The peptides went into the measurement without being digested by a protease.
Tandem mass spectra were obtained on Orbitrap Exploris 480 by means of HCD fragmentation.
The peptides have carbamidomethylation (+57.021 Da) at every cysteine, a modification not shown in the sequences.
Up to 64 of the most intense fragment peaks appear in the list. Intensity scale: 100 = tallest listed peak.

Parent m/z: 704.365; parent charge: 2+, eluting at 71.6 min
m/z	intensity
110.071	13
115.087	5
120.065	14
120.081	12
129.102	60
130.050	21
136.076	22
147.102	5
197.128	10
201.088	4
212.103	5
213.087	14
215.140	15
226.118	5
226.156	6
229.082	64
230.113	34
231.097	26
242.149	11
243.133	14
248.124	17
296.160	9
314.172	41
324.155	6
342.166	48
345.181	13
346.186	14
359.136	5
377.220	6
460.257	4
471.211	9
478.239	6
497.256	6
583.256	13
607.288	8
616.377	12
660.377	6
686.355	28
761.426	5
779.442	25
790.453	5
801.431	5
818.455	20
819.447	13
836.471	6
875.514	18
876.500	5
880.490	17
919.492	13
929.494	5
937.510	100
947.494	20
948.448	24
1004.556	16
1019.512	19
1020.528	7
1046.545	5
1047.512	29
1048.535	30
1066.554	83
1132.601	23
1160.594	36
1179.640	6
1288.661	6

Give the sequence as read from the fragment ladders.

For the precursor at m/z 704.365 in charge state 2+, the neutral mass is 1406.715 Da.

y-ion series, C-terminus onward, starting at 19.018 (water plus a proton):
y1 120.065: +101.047 = T
y2 248.124: +128.059 = Q
y 616.377: +368.253 = unidentified residues
y 779.442: +163.065 = Y
y 880.490: +101.048 = T
y 937.510: +57.020 = G
y 1066.554: +129.044 = E
y 1179.640: +113.086 = L/I
From the last y ion to the intact peptide (MH+): 228.08 = possibly M + P, or N + N

b ions read from the N-terminal end; the starting point is a proton (1.007):
b2 229.082: +228.075 = possibly M + P, or N + N
b3 342.166: +113.084 = L/I
b4 471.211: +129.045 = E
b 948.448: +477.237 = unidentified residues
b 1047.512: +99.064 = V
b 1160.594: +113.082 = L/I
b 1288.661: +128.067 = Q
(MH+ - H2O) less the final b ion: 101.05 = T

The complement of y 616.377 lies 156.09 from b 948.448: R

So far the sequence reads [228.075]LEGTYRVLQT, with masses in place of the unread parts. Each L may be isoleucine.

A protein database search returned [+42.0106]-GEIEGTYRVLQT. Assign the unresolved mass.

The gap of 228.075 is [+42.0106]-GE, calculated 228.075.
Peptide mass: 1406.704 Da (calculated).

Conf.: 0.99
Assigned peaks:
- y1, 120.065
- imm Y, 136.076
- a2, 201.088
- internal EI-CO, 215.140
- b2, 229.082
- y2-H2O, 230.113
- y2-NH3, 231.097
- internal LQ, 242.149
- internal EI, 243.133
- y2, 248.124
- a3, 314.172
- b3-H2O, 324.155
- b3, 342.166
- y8-H2O(2+), 460.257
- b4, 471.211
- internal GTYR, 478.239
- y5, 616.377
- y6-H2O, 761.426
- y6, 779.442
- y7, 880.490
- y8-H2O, 919.492
- y8, 937.510
- b8, 948.448
- a9, 1019.512
- b9, 1047.512
- y9-H2O, 1048.535
- y9, 1066.554
- a10, 1132.601
- b10, 1160.594
- y10, 1179.640
- b11, 1288.661